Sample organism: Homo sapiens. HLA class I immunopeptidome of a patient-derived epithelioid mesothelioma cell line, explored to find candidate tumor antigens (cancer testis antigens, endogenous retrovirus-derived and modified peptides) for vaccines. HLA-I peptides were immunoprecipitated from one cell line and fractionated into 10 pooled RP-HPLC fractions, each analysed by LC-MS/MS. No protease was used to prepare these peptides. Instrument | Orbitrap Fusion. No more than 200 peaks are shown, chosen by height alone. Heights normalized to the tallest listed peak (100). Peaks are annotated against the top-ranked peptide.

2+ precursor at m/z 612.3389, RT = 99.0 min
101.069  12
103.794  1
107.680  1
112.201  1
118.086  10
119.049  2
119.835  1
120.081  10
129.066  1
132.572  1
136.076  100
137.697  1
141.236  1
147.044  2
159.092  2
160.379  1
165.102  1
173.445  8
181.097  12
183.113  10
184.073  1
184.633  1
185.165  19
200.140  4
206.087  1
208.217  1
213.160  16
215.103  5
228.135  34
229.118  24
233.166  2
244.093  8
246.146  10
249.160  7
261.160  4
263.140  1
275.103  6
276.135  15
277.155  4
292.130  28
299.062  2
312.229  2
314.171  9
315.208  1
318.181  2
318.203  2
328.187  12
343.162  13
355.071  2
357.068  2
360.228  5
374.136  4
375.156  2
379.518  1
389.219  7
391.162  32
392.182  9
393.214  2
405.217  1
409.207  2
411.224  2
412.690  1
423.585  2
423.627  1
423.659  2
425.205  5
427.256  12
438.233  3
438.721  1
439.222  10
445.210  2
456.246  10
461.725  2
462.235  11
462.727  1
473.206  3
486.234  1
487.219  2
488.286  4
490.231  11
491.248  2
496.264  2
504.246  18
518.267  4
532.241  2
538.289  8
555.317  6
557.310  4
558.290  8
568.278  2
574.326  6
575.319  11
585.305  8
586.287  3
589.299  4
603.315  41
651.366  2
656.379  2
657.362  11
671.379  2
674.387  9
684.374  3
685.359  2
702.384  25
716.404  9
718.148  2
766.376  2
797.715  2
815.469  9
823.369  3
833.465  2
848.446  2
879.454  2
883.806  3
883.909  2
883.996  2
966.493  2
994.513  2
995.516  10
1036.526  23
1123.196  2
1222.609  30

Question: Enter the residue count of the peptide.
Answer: 10 residues.

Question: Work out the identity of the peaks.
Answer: 118.086 = y1; 246.146 = y2; 409.207 = y3; 213.160 = b2; 360.228 = b3; 488.286 = b4; 603.315 = b5; 702.384 = b6; 815.469 = b7; 228.135 = y2-H2O; 229.118 = y2-NH3; 392.182 = y3-NH3; 585.305 = b5-H2O; 586.287 = b5-NH3; 684.374 = b6-H2O; 685.359 = b6-NH3; 185.165 = a2; 575.319 = a5; 674.387 = a6; 328.187 = internal DVI; 343.162 = internal QDV; 389.219 = internal LFQ; 391.162 = internal FQD; 405.217 = internal IYQ; 456.246 = internal QDVI; 490.231 = internal FQDV; 491.248 = internal DVIY; 504.246 = internal LFQD; 120.081 = imm F; 136.076 = imm Y

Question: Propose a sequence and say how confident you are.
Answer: VLFQDVIYQV
Probability correct: 99%

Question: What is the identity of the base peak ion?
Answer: m/z: 136.076 | Ion: imm Y | Description: the immonium ion of tyrosine